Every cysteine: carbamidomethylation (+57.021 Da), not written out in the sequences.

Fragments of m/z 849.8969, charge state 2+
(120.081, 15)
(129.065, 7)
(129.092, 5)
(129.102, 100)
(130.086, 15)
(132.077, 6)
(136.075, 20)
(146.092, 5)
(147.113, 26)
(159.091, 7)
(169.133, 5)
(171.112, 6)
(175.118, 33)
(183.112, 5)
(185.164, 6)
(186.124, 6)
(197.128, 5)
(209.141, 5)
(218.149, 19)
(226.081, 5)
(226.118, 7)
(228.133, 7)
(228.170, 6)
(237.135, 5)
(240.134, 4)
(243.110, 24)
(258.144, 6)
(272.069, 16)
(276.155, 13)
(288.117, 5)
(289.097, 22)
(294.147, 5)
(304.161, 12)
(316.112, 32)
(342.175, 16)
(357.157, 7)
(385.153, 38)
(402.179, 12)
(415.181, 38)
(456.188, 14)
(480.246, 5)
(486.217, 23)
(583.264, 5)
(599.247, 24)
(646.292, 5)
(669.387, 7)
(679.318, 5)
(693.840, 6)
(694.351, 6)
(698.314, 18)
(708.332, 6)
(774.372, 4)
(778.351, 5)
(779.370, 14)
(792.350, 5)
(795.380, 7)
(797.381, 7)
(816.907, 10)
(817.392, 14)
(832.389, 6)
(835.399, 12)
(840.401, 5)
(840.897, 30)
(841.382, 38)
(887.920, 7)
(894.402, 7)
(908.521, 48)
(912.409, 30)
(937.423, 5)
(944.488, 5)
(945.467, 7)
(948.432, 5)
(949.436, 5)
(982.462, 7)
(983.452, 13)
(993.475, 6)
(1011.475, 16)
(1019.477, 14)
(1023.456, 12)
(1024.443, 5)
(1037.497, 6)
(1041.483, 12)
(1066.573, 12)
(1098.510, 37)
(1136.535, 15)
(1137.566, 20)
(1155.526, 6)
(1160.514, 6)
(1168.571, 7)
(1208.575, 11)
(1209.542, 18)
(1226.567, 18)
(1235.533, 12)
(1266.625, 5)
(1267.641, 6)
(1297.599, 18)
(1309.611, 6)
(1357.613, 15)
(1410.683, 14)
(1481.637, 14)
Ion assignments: 129.102 y1-H2O | 130.086 y1-NH3 | 136.075 immonium Y | 147.113 y1 | 258.144 y2-H2O | 272.069 b2-NH3 | 276.155 y2 | 289.097 b2 | 385.153 b3-NH3 | 402.179 b3 | 456.188 b4-NH3 | 583.264 b5-H2O | 599.247 y4 | 698.314 y5 | 779.370 y6-H2O | 797.381 y6 | 841.382 prec-NH3²⁺ | 894.402 y7-H2O | 912.409 y7 | 983.452 b9-H2O | 993.475 y8-H2O | 1011.475 y8 | 1098.510 y9 | 1209.542 y10-NH3 | 1226.567 y10 | 1297.599 y11 | 1410.683 y12
Ranking:
- QCLAQSVDVVCYEK	very high
Precursor mass error: +2.3 ppm
Bonds covered: 11 of 13
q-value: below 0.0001
Protein: Flavin-containing monooxygenase (100124247, A0A7M7GI64)
Organism: Nasonia vitripennis
Measured neutral mass: 1697.779 Da
Residues the ladder does not order: Q1-C2, C11-Y12

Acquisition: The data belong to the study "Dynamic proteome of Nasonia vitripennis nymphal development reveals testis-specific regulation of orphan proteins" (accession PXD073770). The sample is from Nasonia vitripennis. Peptides were generated by digestion with trypsin. The mass spectrometer used for acquisition was Q Exactive HF.